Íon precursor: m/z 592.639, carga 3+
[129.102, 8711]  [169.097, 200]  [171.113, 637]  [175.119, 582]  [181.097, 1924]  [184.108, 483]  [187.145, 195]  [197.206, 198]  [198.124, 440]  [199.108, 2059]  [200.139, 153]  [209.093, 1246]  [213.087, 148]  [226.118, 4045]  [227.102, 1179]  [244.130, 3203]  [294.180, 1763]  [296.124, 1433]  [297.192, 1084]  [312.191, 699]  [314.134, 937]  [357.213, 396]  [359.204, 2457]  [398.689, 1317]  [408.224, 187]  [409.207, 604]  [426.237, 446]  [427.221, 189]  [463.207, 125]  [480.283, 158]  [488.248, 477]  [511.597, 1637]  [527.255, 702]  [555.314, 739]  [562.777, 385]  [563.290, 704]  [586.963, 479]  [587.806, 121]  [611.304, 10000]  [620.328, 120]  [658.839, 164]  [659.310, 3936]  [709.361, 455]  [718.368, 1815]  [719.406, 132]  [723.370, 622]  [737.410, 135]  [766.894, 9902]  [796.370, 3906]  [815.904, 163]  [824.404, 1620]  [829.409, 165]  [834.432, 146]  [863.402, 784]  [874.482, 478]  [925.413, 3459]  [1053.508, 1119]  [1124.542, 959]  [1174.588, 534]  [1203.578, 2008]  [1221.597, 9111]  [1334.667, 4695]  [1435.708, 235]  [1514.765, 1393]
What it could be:
1. KDPTLPAKEHGNEPSR (0.99)
Modifications: none
Elemental formula: C75H122N24O26
Cleavages seen: 14 of 15
Protein: Uncharacterized protein (SMACR_05766, A0A8S8ZQQ4)
Peaks accounted for: 169.097 is PA internal; 171.113 is PT-28 internal; 175.119 is y1; 181.097 is PT-18 internal; 199.108 is PT internal; 200.139 is AK internal; 213.087 is DP internal; 226.118 is b2-18; 227.102 is b2-17; 244.130 is b2; 294.180 is PTL-18 internal; 296.124 is DPT-18 internal; 297.192 is PAK internal; 312.191 is PTL internal; 314.134 is DPT internal; 359.204 is y3; 398.689 is y7(2+); 426.237 is PAKE internal; 427.221 is DPTL internal; 463.207 is y8(2+); 480.283 is PTLPA internal; 488.248 is y4; 511.597 is y14(3+); 527.255 is y9(2+); 555.314 is b5; 562.777 is y10(2+); 563.290 is PAKEH internal; 586.963 is precursor-17(3+); 611.304 is y11(2+); 658.839 is y12-18(2+); 659.310 is y6; 709.361 is b13(2+); 718.368 is y13(2+); 766.894 is y14(2+); 796.370 is y7; 815.904 is y15-17(2+); 824.404 is y15(2+); 925.413 is y8; 1053.508 is y9; 1124.542 is y10; 1203.578 is y11-18; 1221.597 is y11; 1334.667 is y12; 1514.765 is b14

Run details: Species sampled: Sordaria macrospora. Recorded for this sample: strain: R19027 (wild type); genotype: wild type; genome: PRJNA391581; material: mycelium; time: 7 days; medium: BMM liquid medium; method: trypsin digestion, pH 8. Cleavage enzyme: trypsin.